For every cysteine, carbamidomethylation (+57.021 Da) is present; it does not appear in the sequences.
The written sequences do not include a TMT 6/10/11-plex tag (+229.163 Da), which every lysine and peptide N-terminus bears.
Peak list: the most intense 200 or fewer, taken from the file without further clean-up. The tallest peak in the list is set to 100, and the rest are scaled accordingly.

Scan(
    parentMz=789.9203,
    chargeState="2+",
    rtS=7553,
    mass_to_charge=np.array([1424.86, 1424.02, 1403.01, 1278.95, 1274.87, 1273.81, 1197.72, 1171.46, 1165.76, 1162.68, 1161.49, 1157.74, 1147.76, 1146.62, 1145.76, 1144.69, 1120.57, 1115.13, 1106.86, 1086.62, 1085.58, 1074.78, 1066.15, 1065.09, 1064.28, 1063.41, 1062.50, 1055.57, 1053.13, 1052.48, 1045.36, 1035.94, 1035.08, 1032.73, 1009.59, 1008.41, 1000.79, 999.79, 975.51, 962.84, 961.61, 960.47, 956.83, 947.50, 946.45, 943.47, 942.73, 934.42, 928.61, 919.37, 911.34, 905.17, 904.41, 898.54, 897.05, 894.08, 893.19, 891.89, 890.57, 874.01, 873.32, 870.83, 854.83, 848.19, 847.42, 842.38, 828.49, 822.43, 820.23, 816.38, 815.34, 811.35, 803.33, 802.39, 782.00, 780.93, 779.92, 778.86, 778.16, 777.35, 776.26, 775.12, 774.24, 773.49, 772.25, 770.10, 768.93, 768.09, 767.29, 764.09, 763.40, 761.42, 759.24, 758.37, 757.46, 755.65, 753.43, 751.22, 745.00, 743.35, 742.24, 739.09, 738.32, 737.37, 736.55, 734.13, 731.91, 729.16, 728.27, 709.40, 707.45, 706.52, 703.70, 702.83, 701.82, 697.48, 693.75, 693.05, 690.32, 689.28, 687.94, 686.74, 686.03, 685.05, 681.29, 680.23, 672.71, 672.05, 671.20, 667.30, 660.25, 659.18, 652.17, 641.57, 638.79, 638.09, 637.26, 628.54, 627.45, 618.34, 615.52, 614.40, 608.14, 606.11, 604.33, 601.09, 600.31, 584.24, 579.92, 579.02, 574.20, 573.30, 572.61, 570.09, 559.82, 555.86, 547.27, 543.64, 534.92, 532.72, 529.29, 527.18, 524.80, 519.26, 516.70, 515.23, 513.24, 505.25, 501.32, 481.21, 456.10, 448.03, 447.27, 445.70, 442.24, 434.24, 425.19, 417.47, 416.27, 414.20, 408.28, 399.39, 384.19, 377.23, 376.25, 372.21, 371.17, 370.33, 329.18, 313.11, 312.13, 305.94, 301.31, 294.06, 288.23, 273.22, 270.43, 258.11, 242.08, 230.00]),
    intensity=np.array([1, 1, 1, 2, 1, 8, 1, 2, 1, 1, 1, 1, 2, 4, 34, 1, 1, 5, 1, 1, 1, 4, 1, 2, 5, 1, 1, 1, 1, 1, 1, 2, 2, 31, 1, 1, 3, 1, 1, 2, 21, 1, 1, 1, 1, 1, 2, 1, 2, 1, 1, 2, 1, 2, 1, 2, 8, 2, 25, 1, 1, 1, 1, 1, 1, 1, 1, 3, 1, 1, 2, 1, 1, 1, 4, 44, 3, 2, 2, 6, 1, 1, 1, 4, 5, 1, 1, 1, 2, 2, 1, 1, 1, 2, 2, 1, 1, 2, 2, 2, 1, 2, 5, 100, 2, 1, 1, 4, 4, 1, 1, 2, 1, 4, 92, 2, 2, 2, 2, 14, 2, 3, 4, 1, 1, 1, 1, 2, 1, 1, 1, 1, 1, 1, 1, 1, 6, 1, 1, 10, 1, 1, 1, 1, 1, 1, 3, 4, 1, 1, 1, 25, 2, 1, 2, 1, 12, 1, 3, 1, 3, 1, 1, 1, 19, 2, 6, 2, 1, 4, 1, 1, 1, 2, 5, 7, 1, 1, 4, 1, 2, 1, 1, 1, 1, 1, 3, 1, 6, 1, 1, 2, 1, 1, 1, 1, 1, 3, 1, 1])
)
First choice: FQSNAIAALQEAS, confident, 99%
PTMs: only the fixed ones
Precursor error: +0.5 ppm
Bond coverage: 7 of 12
Protein match: Histone H3 (PAPYR_6169, A0ABQ8UG10)
Location: 85-97
Peptide ends: one end was not made by the enzyme
What each peak is:
ion	m/z
y4-H2O	416.27
y4-H2O+i	417.47
y4	434.24
y5-H2O	529.29
y5	547.27
y6-H2O	600.31
y6	618.34
y7 or b4-NH3	689.28
b4	706.52
b4+i	707.45
b5	777.35
b5+i	778.16
prec-H2O^2	780.93
b6	890.57
b7	961.61
b8	1032.73
b9	1145.76
b9+i	1146.62
b10	1273.81
b10+i	1274.87

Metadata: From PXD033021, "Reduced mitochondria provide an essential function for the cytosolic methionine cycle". Derived from Paratrimastix pyriformis. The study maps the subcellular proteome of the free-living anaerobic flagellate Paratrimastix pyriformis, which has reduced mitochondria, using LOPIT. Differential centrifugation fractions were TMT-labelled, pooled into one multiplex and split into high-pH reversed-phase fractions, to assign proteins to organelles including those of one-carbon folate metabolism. The sample: material: cells; tmt channels: differential centrifugation subcellular fractions (LOPIT). The peptides come from proteins digested with trypsin. Recorded with CID fragmentation (instrument: Orbitrap Fusion). MS2 resolution: low (0.5 m/z tolerance).